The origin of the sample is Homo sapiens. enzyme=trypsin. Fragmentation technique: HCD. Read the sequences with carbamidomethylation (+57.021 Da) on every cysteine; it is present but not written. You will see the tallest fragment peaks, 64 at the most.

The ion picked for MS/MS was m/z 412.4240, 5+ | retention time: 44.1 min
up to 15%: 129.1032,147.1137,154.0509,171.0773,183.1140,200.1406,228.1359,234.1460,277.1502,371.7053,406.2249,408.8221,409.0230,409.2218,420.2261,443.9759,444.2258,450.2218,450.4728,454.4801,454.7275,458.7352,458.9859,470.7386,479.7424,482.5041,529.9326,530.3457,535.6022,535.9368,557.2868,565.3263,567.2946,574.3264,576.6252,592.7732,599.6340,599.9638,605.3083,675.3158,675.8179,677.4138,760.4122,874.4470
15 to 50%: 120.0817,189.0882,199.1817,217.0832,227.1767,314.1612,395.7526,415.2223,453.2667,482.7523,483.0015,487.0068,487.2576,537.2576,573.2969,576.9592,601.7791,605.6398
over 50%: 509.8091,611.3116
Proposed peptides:
- ILNLRVFEDESGKHWSK (secure, 99%)
Mods: none
Chemical formula: C93H144N26O27
Monoisotopic mass: 2057.0694 Da
Intensity explained: 40%
From protein: D-aminoacyl-tRNA deacylase 1 (DTD1, Q8TEA8)
Protein positions: 49-65
Taxon: Homo sapiens
Residues whose order the peaks leave open: R5-V6, G12-K13
Fragment annotation:
- 147.11: y_1 +K
- 234.15: y_2 +S
- 420.23: y_3 +W
- 557.29: y_4 +H
- 371.71: y_6(2+) +GK
- 415.22: y_7(2+) +S
- 277.15: y_7(3+)
- 479.74: y_8(2+) +E
- 537.26: y_9(2+) +D
- 601.78: y_10(2+) +E
- 675.32: y_11(2+) +F
- 535.60: y_13(3+) +RV
- 573.30: y_14(3+) +L
- 611.31: y_15(3+) +N
- 227.18: b_2 +IL
- 129.10: y_1-H2O
- 470.74: y_8-H2O(2+)
- 592.77: y_10-H2O(2+)
- 199.18: a_2
- 408.82: prec-H2O(5+)
- 409.02: prec-NH3(5+)
- 120.08: F immonium
- 409.22: prec-NH3(5+) M+1
- 535.94: y_13(3+) M+1
- 675.82: y_11(2+) M+1